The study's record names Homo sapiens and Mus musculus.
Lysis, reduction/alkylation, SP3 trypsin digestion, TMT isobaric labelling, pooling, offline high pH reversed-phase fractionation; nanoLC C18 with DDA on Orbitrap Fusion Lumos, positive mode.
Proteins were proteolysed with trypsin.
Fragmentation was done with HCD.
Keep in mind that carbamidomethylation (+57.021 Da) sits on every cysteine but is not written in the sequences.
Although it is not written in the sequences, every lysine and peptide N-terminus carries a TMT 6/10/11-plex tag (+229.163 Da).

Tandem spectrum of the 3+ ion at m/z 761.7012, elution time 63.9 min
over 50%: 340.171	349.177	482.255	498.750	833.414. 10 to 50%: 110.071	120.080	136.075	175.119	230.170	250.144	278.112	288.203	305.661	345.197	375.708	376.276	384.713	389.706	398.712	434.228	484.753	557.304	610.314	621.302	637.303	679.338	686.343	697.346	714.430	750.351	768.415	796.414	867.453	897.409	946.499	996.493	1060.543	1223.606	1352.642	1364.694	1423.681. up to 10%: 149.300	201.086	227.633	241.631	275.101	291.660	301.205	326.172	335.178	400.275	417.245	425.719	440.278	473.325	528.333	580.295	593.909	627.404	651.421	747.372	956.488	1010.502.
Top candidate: N[Deamidated]HQSVAEYNIFEGM[Oxidation]ELR - near certain
Monoisotopic mass: 2282.0840 Da
Precursor error: -1.0 ppm
Share of listed intensity explained: 82%
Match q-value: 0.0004
Protein: Dihydropyrimidinase-related protein 3 (Dpysl3, Q62188)
Location: 424-440
Species: Mus musculus
Precursor neutral mass: 2282.082 Da
Labelled peaks:
m/z 110.071: immonium H
m/z 120.080: immonium F
m/z 136.075: immonium Y
m/z 175.119: y1
m/z 201.086: internal-AE
m/z 230.170: whole tag
m/z 241.631: b2 2+
m/z 278.112: internal-YN
m/z 288.203: y2
m/z 305.661: b3 2+
m/z 340.171: b4-H2O 2+
m/z 345.197: b1
m/z 349.177: b4 2+
m/z 389.706: b5-H2O 2+
m/z 398.712: b5 2+
m/z 417.245: y3
m/z 425.719: b6-NH3 2+
m/z 434.228: b6 2+
m/z 482.255: b2
m/z 498.750: b7 2+
m/z 557.304: y5-CH4SO
m/z 610.314: b3
m/z 621.302: y5
m/z 637.303: b9 2+
m/z 679.338: b4-H2O
m/z 686.343: y6-CH4SO
m/z 697.346: b4
m/z 750.351: y6
m/z 768.415: a5
m/z 796.414: b5
m/z 833.414: y7-CH4SO
m/z 867.453: b6
m/z 897.409: y7
m/z 946.499: y8-CH4SO
m/z 996.493: b7
m/z 1010.502: y8
m/z 1060.543: y9-CH4SO
m/z 1223.606: y10-CH4SO
m/z 1352.642: y11-CH4SO
m/z 1423.681: y12-CH4SO